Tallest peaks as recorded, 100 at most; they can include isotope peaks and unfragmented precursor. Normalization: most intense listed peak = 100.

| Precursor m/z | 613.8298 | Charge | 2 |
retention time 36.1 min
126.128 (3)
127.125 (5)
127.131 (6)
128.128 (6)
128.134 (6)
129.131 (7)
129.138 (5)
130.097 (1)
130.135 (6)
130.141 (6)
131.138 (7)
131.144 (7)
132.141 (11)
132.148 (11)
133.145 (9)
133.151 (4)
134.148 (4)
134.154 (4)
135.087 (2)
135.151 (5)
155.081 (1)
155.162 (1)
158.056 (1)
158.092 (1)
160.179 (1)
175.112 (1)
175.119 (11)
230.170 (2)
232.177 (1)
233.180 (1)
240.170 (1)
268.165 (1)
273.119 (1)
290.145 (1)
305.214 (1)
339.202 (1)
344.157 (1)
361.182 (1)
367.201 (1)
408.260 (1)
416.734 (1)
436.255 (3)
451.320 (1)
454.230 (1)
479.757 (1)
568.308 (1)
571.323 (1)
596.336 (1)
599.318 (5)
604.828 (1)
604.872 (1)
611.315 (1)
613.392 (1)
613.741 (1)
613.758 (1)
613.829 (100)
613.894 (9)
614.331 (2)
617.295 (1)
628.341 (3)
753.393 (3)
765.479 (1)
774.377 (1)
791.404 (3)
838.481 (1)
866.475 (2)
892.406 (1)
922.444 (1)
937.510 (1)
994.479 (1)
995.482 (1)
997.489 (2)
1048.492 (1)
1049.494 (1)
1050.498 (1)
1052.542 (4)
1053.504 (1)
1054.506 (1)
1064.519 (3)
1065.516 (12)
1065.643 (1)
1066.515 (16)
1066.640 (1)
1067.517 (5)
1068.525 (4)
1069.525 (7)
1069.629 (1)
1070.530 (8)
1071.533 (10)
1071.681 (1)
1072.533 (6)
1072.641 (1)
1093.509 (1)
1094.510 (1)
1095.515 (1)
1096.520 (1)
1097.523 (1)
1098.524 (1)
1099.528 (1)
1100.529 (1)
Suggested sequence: [TMTpro]-MYPGIADR
Probability correct: 0.50
Other contenders: [TMTpro]-MYPGLADR (confidence 0.50)
The sequence fits with Ile and with Leu.
Observed mass: 1225.645 Da
Labelled peaks (top candidate): 175.119 = y1 +R | 290.145 = y2 +D | 361.182 = y3 +A | 628.341 = y6 +PGI | 791.404 = y7 +Y | 436.255 = b1 +[TMTpro]-M | 599.318 = b2 +Y | 753.393 = b4 +PG | 866.475 = b5 +I | 937.510 = b6 +A | 1052.542 = b7 +D | 158.092 = y1-17 | 273.119 = y2-17 | 344.157 = y3-17 | 611.315 = y6-17 | 774.377 = y7-17 | 408.260 = a1 | 571.323 = a2 | 838.481 = a5 | 604.828 = p-18^2 | 613.829 = p^2 | 268.165 = int. PGI | 339.202 = int. PGIA | 454.230 = int. PGIAD | 305.214 = tag ion | 126.128 = reporter | 127.125 = reporter | 127.131 = reporter | 128.128 = reporter | 128.134 = reporter | 129.131 = reporter | 129.138 = reporter | 130.135 = reporter | 130.141 = reporter | 131.138 = reporter | 131.144 = reporter | 132.141 = reporter | 132.148 = reporter | 133.145 = reporter | 133.151 = reporter | 134.148 = reporter | 134.154 = reporter | 135.151 = reporter | 614.331 = p^2 M+1

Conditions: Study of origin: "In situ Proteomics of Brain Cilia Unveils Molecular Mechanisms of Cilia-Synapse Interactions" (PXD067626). The sample analysed here came from Mus musculus. Sample details: extract: streptavidin-enriched biotinylated proteins; fraction: fraction 10. For digestion, trypsin was used. Fragmentation was done with HCD.